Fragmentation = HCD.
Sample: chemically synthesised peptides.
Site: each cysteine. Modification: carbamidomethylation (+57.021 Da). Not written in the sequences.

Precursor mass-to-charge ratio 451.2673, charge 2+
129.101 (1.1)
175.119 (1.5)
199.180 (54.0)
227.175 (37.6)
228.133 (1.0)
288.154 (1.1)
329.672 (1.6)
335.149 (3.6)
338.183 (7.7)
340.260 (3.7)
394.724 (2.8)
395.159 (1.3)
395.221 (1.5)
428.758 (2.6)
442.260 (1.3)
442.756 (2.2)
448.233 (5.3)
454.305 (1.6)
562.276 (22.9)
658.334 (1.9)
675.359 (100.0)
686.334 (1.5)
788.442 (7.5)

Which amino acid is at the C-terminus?
Arginine, symbol R.

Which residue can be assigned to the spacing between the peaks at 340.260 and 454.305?
The spacing of 114.045 matches asparagine (N), whose residue mass is 114.043.

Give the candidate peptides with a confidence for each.
LILNLCR
Chance of being right: 99%
Could also be: none close

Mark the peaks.
175.119 y1, 335.149 y2, 448.233 y3, 562.276 y4, 675.359 y5, 338.183 y5^2, 788.442 y6, 394.724 y6^2, 227.175 b2, 340.260 b3, 454.305 b4, 658.334 y5-NH3, 329.672 y5-NH3^2, 199.180 a2, 442.260 precursor-H2O^2, 442.756 precursor-NH3^2, 228.133 LN internal

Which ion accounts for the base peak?
That's y5 at m/z 675.359, in other words the last 5 residues (LNLCR), charge 1+.

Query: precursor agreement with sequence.
Expected m/z 451.2680; deviation -1.6 ppm.

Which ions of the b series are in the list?
b2, b3 and b4.